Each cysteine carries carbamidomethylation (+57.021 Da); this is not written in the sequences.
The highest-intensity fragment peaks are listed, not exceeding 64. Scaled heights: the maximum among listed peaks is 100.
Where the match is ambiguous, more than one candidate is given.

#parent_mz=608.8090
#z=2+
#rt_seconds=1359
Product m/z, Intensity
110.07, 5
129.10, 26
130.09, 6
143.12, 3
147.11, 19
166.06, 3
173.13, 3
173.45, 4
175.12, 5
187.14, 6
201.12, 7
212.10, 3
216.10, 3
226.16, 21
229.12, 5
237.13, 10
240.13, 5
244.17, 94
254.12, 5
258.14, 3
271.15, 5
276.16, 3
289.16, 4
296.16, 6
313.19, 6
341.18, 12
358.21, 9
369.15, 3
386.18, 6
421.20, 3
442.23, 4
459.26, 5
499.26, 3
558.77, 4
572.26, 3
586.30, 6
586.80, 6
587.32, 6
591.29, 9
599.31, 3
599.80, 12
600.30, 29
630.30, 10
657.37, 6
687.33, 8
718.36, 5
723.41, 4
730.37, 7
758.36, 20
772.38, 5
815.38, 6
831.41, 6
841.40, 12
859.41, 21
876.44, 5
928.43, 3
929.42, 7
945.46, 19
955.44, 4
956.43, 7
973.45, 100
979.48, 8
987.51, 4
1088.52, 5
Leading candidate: NRDLMGATNPK 99%
Precursor error: +0.4 ppm
Protein match: Nucleoside diphosphate kinase (ndk, A0AA86AJ08)
Protein's organism: Sulfurospirillum multivorans
Interpreted peaks: y1 at 147.11, y2 at 244.17, y3 at 358.21, y4 at 459.26, y6 at 587.32, y7 at 718.36, b2 at 271.15, b3 at 386.18, b4 at 499.26, b5 at 630.30, b6 at 687.33, b7 at 758.36, b8 at 859.41, b9 at 973.45, y1-H2O at 129.10, y1-NH3 at 130.09, y2-H2O at 226.16, y3-NH3 at 341.18, y4-NH3 at 442.23, b2-NH3 at 254.12, b3-NH3 at 369.15, b8-H2O at 841.40, b8-H2O++ at 421.20, b9-H2O at 955.44, b9-NH3 at 956.43, a7 at 730.37, a9 at 945.46, precursor-H2O++ at 599.80, precursor-NH3++ at 600.30, internal DL-CO at 201.12, internal NP at 212.10, internal TN at 216.10, internal DL at 229.12

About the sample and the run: Species in the dataset: Sulfurospirillum multivorans and Sulfurospirillum cavolei NBRC 109482. The sample: material: cells; extract: crude extract, short SDS gel cleanup. The enzyme used for digestion was trypsin. The instrument in this experiment was Orbitrap Fusion; ions were fragmented by HCD.